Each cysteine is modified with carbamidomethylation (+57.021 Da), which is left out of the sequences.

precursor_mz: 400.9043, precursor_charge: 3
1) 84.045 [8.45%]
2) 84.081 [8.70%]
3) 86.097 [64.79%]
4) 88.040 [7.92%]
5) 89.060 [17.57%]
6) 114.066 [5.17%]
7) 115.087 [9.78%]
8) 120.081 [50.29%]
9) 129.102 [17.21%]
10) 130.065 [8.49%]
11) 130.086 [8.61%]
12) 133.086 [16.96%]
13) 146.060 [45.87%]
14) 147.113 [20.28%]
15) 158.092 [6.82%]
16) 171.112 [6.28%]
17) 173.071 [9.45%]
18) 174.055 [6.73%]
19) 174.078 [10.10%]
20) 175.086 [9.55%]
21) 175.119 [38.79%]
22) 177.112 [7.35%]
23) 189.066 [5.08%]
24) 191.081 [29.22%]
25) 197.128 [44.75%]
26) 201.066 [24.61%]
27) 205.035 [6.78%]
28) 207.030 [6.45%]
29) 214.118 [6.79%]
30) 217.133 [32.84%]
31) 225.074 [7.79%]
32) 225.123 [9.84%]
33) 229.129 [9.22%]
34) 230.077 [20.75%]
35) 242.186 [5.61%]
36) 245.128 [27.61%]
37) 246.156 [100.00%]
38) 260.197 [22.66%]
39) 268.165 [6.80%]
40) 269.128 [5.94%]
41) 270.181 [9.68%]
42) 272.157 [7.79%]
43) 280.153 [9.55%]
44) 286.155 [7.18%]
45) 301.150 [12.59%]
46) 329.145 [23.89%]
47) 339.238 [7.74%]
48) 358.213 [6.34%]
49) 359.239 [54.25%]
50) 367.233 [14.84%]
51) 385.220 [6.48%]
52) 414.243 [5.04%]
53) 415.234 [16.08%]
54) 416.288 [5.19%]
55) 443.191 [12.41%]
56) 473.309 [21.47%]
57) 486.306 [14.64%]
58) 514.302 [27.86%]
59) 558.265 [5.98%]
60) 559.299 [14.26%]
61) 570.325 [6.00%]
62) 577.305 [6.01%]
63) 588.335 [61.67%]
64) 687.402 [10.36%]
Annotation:
mz,ion
147.11,y1 +K
260.20,y2 +I
416.29,y4 +GV
473.31,y5 +G
588.34,y6 +D
687.40,y7 +V
171.11,b2 +IG
270.18,b3 +V
367.23,b4 +P
514.30,b5 +F
129.10,y1-H2O
130.09,y1-NH3
570.33,y6-H2O
286.16,y6-NH3^2+
242.19,a3
339.24,a4
486.31,a5
214.12,internal-GGV
230.08,internal-DGG
329.15,internal-VDGG
84.08,immonium K-NH3
86.10,immonium L/I
88.04,immonium D
120.08,immonium F
Sequence: IGVPFVDGGVIK (99%)
Calculated mass: 1199.6914 Da | Error: -0.3 ppm | Matched intensity: 40% | Backbone bonds with an ion: 9 of 11 | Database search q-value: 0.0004 | Order not shown by the fragments: I1-G2, G9-V10

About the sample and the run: The sample: method: data-dependent acquisition. Cleavage enzyme: trypsin. Precursors were fragmented using HCD.